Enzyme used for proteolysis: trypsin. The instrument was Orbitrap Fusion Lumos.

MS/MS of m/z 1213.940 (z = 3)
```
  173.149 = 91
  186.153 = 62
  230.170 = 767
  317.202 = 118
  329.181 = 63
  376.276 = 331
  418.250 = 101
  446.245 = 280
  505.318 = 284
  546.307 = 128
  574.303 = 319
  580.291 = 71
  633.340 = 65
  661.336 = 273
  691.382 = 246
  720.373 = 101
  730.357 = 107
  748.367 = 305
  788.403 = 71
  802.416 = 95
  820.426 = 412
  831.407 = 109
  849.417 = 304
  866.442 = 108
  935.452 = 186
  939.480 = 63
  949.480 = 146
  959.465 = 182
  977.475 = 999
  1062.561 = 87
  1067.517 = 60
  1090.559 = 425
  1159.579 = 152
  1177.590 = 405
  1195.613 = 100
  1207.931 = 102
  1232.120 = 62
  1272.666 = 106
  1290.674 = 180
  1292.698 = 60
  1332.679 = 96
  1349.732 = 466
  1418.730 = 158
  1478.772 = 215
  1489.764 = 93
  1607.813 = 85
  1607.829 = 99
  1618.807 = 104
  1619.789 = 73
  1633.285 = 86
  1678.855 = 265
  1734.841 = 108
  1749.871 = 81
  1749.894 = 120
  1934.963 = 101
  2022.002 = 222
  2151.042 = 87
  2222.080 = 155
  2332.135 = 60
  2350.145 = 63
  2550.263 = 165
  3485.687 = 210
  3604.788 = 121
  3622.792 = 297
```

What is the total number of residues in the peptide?
A total of 28 residues.

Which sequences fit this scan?
[TMT6plex]-SEQSSTQISLQAESGQAAEEGK[TMT6plex]DEGEEK[TMT6plex]
Posterior probability: 0.99

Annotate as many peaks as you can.
b7	977.475
whole tag	230.170
y8	1349.732
b8	1090.559
y5	820.426
b9	1177.590
y1	376.276
b3	574.303
b5	748.367
b6	849.417
y2	505.318
b2	446.245
b4	661.336
y11	1678.855
y4	691.382
y15	2022.002
y9	1478.772
y6	935.452
b7-H2O	959.465
b10	1290.674
y20	2550.263
b11	1418.730
y17	2222.080
b9-H2O	1159.579
a7	949.480
a3	546.307
y12	1749.894
b1	317.202
b6-H2O	831.407
y12-H2O++	866.442
b5-H2O	730.357
b10-H2O	1272.666
b13	1618.807
p-H2O+++	1207.931
y14	1934.963
a5	720.373
a2	418.250
y5-H2O	802.416
b12	1489.764
a8	1062.561
y16	2151.042
y10	1607.813
a4	633.340
y13++	939.480
y18	2350.145
int. QIS	329.181
y19++	1232.120
y16-NH3++	1067.517
y18-H2O	2332.135